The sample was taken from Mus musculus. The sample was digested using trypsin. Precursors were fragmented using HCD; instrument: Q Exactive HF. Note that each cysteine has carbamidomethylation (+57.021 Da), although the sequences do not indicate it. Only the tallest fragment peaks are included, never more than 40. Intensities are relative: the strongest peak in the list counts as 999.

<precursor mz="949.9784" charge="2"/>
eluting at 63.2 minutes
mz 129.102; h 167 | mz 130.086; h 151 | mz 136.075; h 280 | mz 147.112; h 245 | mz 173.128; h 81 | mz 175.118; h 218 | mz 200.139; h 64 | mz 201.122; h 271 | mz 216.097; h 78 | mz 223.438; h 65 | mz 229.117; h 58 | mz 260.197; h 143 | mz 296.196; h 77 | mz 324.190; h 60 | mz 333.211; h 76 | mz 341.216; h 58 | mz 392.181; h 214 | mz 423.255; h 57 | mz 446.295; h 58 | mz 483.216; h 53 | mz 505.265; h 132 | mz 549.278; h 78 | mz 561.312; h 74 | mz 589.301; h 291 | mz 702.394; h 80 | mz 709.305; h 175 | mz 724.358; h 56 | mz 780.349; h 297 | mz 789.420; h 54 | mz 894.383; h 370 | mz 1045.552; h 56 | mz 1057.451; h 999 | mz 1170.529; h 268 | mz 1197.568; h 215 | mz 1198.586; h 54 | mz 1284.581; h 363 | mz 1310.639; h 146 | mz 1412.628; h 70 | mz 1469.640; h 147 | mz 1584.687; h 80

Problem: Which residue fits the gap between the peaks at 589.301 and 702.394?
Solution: With a residue mass of 113.084, leucine or isoleucine (L/I) matches the gap of 113.093.

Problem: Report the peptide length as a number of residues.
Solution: 16 amino acid residues.

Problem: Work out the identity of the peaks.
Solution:
ion	m/z
b5	589.301
Imm-Y	136.075
y1	147.112
y10	1197.568
y1-H2O	129.102
y1-NH3	130.086
y11	1310.639
y2	260.197
b6	702.394
a3	296.196
a5	561.312
b3	324.190
int. VLQ	341.216
y3	423.255
y12²⁺	724.358
b9	1045.552
b7	789.420

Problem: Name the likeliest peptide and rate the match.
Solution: {"[Gln->pyro-Glu]-QVLQHLSQQSESQYLK": "confident, 99%"}
Likely co-fragmented peptide: LSLDGQNIYNACCTLR/2 at m/z 949.44, with y1 175.118, b2 201.122, y4 549.278, y5 709.305, y6 780.349, y7 894.383, y8 1057.451, y9 1170.529, y10 1284.581, y11 1412.628, y13 1584.687